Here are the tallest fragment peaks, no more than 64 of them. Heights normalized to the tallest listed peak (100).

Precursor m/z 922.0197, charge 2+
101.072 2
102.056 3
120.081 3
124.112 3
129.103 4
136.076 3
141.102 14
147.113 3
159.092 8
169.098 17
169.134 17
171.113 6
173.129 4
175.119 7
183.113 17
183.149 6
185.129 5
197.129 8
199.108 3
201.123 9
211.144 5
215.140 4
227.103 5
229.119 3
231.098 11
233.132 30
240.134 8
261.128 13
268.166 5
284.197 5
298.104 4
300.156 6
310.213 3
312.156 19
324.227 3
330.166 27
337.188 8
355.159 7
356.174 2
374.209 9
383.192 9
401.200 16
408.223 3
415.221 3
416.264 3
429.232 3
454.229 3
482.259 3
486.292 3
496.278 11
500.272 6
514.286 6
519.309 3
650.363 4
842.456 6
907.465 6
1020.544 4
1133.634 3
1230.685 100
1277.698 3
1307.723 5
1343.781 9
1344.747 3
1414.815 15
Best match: VTEVALPLLQEAYQLR (99%)
Formula: C84H139N21O25; Monoisotopic mass: 1842.0251 Da; Precursor error: -0.1 ppm; Share of listed intensity explained: 54%; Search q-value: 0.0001; Protein: Polyribonucleotide nucleotidyltransferase (pnp, Q0KCT4); Location: 248-263; Species: Cupriavidus necator; Observed mass: 1842.025 Da; Order not shown by the fragments: V1-T2, Q10-E11, A12-Y13, Q14-L15
Fragment ions: [(1230.685, "y10"), (330.166, "b3"), (312.156, "b3-H2O"), (183.113, "b2-H2O"), (1414.815, "y12"), (231.098, "TE internal"), (201.123, "b2"), (1343.781, "y11"), (175.119, "y1"), (300.156, "EVA internal"), (171.113, "VA internal"), (500.272, "b5"), (907.465, "y7"), (183.149, "LP-CO internal"), (211.144, "LP internal"), (284.197, "VAL internal"), (185.129, "AL internal"), (173.129, "a2"), (1020.544, "y8"), (650.363, "y5"), (482.259, "b5-H2O"), (429.232, "b4"), (1133.634, "y9"), (136.076, "Imm-Y"), (229.119, "EV internal"), (102.056, "Imm-E"), (416.264, "y3"), (324.227, "LPL internal"), (101.072, "Imm-Q")]

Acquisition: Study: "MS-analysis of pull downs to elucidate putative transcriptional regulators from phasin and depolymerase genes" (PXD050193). The sample under study is from Cupriavidus necator H16. Biotinylated promoter DNA on streptavidin magnetic beads pulled down proteins from French-press lysates. Eluates were separated by SDS-PAGE, then in-gel reduced, alkylated and trypsin-digested, and desalted on C18 StageTips. Analysis used a 50 cm C18 nanoLC column on a Q Exactive HF, DDA top10 HCD. The proteins underwent trypsin digestion. The measurements were made on Q Exactive HF. Multiply charged fragments may be listed at their singly charged m/z, since the data were charge-deconvoluted.